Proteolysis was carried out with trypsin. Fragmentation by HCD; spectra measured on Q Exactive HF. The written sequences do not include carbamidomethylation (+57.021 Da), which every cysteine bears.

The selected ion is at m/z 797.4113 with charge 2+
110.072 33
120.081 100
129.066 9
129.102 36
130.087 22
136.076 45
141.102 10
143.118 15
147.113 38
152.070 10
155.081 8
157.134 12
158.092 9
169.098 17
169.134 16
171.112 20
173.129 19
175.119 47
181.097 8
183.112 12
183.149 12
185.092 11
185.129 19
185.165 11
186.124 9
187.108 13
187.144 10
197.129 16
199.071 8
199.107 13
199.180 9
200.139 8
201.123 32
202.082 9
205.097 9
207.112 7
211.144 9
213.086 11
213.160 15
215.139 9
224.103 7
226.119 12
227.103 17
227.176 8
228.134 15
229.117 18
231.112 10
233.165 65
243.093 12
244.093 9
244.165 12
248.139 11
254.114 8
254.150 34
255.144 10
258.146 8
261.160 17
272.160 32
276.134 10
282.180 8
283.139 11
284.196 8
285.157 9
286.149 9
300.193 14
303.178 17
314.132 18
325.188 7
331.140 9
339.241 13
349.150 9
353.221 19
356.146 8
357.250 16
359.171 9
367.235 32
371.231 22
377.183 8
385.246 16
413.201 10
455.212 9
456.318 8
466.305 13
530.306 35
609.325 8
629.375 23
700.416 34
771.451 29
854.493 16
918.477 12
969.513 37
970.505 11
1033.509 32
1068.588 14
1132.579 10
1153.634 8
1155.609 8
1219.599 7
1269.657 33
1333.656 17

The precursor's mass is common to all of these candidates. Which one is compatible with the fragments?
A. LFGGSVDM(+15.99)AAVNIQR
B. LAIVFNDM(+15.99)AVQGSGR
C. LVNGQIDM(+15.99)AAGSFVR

Option A. Match counts for b and y ions: 12 for A, 2 for B and 2 for C.

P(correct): 0.99
Peak annotations:
120.081	imm F
233.165	a2
175.119	y1
969.513	y9-CH4SO
530.306	y4
700.416	y6
1269.657	y13-CH4SO
1033.509	y9
771.451	y7
629.375	y5
1333.656	y13
261.160	b2
303.178	y2
1068.588	y10-CH4SO
918.477	y8
1132.579	y10
202.082	internal GGS
158.092	y1-NH3
285.157	internal AVN
349.150	internal FGGS
286.149	y2-NH3
1155.609	y11-CH4SO
1219.599	y11